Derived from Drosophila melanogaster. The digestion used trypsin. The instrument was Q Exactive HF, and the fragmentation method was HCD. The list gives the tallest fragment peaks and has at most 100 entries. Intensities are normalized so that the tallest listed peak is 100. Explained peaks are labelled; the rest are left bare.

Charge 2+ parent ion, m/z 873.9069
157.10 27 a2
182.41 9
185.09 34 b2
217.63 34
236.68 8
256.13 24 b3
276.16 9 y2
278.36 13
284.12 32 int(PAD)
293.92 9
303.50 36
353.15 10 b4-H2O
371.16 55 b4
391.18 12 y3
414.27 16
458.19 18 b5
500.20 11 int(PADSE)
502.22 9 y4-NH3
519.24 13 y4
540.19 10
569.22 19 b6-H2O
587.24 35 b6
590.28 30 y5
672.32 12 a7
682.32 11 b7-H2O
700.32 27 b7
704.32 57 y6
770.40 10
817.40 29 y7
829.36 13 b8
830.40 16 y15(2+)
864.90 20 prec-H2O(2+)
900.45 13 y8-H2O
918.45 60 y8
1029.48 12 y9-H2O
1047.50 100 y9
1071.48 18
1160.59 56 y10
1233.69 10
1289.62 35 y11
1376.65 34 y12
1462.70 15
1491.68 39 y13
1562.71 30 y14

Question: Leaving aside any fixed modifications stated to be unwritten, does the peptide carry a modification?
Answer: No, none to report.

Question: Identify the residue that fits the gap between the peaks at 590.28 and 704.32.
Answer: The gap comes to 114.04. The residue that fits is asparagine (N), residue mass 114.04.

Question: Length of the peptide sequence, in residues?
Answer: The peptide is 16 residues long.

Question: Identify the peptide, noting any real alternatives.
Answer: SPADSELETLNAQDEK (prob. 99%)

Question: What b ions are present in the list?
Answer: b2, b3, b4, b5, b6, b7 and b8.

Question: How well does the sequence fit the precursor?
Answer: Error in ppm: +2.1 (calculated m/z 873.9051).